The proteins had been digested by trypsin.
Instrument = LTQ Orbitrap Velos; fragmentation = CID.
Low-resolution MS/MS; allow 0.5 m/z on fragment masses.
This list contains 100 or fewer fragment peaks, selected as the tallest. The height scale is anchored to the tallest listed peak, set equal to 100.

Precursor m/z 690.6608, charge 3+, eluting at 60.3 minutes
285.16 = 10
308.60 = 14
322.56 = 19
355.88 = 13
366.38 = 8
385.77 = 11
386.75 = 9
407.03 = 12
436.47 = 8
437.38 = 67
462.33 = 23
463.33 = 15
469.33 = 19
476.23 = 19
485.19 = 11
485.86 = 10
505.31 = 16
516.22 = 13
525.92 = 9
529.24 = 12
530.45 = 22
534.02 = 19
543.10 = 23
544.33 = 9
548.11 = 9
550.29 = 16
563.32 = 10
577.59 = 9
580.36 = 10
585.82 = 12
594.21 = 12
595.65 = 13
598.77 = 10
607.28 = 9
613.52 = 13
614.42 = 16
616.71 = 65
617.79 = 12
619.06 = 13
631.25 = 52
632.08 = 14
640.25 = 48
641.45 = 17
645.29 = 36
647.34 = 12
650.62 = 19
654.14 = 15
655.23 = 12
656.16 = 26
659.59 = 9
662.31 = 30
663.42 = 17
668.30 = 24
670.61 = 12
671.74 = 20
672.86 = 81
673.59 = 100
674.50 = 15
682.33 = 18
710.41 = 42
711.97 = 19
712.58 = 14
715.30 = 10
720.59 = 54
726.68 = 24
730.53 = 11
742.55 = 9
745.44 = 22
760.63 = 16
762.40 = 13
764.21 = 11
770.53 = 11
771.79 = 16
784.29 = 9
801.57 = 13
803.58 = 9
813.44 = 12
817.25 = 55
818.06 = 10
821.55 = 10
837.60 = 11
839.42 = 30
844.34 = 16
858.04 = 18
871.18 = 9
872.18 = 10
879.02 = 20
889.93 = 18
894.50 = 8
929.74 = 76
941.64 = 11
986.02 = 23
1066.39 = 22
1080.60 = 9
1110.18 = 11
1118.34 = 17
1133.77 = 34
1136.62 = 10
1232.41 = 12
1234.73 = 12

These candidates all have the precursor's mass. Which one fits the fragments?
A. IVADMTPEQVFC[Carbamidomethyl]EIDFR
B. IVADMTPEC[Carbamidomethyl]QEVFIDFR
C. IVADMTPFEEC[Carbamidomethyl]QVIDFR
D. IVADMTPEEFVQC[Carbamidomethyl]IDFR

Candidate D. Series b and y, matched ions: 13 for A, 11 for B, 14 for C and 17 for D.

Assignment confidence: 0.99
Interpreted peaks: y15(2+) (929.74), y3 (437.38), b11(2+) (616.71), b14(2+) (817.25), y11(2+) (720.59), b6 (631.25), y5 (710.41), b10 (1133.77), y8(2+) (543.10), b5 (530.45), y4 (550.29), b6 M+1 (632.08)